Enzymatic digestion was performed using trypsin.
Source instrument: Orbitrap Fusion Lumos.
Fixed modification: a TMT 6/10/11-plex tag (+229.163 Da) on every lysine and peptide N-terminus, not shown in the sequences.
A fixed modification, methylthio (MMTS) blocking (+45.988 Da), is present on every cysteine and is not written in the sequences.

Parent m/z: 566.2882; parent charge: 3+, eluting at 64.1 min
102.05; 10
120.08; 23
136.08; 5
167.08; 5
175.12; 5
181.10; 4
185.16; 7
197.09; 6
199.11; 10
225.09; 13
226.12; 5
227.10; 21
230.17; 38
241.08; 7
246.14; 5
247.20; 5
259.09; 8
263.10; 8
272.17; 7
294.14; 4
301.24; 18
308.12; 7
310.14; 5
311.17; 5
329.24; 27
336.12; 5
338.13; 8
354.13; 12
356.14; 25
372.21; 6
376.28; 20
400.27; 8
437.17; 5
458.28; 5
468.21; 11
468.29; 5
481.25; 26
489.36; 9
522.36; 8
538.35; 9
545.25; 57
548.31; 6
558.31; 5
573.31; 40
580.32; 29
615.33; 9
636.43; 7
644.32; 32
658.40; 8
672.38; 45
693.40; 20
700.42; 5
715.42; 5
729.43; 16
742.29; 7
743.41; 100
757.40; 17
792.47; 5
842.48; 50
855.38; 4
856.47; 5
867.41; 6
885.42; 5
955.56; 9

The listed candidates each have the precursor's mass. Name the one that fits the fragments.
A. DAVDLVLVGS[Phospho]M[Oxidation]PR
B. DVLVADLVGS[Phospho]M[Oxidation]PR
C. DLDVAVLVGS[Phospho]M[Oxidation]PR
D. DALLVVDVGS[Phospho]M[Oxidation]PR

DLDVAVLVGS[Phospho]M[Oxidation]PR, labeled C. Matched b and y ions: 7 for A, 6 for B, 10 for C and 4 for D.

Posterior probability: 99%
Assignments: {"175.12": "y1", "230.17": "tag ion", "272.17": "y2", "458.28": "b2", "545.25": "y5-H3PO4", "573.31": "b3", "644.32": "y6-H3PO4", "672.38": "b4", "715.42": "a5", "742.29": "y6", "743.41": "b5", "757.40": "y7-H3PO4", "842.48": "b6", "855.38": "y7", "856.47": "y8-H3PO4", "955.56": "b7"}